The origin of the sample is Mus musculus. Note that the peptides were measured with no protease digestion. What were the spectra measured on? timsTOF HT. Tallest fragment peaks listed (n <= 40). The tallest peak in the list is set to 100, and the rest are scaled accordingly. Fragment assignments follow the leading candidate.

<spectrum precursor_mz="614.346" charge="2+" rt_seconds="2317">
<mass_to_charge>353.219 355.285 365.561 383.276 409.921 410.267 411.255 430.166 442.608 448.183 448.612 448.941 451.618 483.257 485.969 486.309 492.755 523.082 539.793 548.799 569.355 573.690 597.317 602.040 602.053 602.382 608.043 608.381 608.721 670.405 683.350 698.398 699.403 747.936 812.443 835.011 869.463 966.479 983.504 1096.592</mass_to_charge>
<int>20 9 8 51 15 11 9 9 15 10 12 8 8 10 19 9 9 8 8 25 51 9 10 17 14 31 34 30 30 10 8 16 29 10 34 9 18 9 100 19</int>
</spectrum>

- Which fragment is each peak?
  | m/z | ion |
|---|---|
| 355.285 | a3 |
| 383.276 | b3 |
| 539.793 | b9-H2O 2+ |
| 548.799 | b9 2+ |
| 569.355 | b4 |
| 670.405 | a5 |
| 698.398 | b5 |
| 812.443 | b6 |
| 869.463 | b7 |
| 966.479 | b8-NH3 |
| 983.504 | b8 |
| 1096.592 | b9 |

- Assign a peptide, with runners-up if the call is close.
  1) RLLWENGNLL [99%]